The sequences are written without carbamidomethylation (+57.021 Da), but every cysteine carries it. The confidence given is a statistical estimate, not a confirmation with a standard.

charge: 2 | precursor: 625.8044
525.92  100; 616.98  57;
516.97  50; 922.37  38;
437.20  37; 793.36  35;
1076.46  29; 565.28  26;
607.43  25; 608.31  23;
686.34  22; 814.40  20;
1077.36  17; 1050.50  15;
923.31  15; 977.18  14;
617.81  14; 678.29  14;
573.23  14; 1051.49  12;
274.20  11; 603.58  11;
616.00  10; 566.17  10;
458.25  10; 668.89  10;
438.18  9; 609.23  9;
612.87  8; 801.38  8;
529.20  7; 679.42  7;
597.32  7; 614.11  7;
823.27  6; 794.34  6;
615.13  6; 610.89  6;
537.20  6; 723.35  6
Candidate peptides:
* AEQEDLQYVR (99%)
Mods: none
Molecular formula: C53H83N15O20
Theoretical neutral mass: 1249.5939 Da
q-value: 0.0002
Protein: aspartate--tRNA ligase (KP509_13G011400, A0A8T2TGJ6)
Taxon: Ceratopteris richardii
Precursor neutral mass: 1249.594 Da
Order not shown by the fragments: A1-E2
Identified fragments: 525.92 (y8++), 616.98 (precursor-H2O++), 516.97 (y8-H2O++), 922.37 (y7+), 437.20 (y3+), 793.36 (y6+), 1076.46 (b9+), 565.28 (y4+), 686.34 (b6+), 814.40 (b7+), 1077.36 (b9+ isotope), 1050.50 (y8+), 923.31 (y7+ isotope), 678.29 (y5+), 573.23 (b5+), 1051.49 (y8+ isotope), 274.20 (y2+), 566.17 (y4+ isotope), 458.25 (b4+), 438.18 (y3+ isotope), 679.42 (y5+ isotope), 794.34 (y6+ isotope)

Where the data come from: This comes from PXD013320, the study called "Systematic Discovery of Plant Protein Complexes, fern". Sampled organism(s): Ceratopteris richardii. Sample details: run type: fraction series; material: frond extract; extract: native extract, size exclusion chromatography. The digest was prepared with trypsin. These spectra were measured on Orbitrap Fusion. Low-resolution MS/MS; allow 0.5 m/z on fragment masses.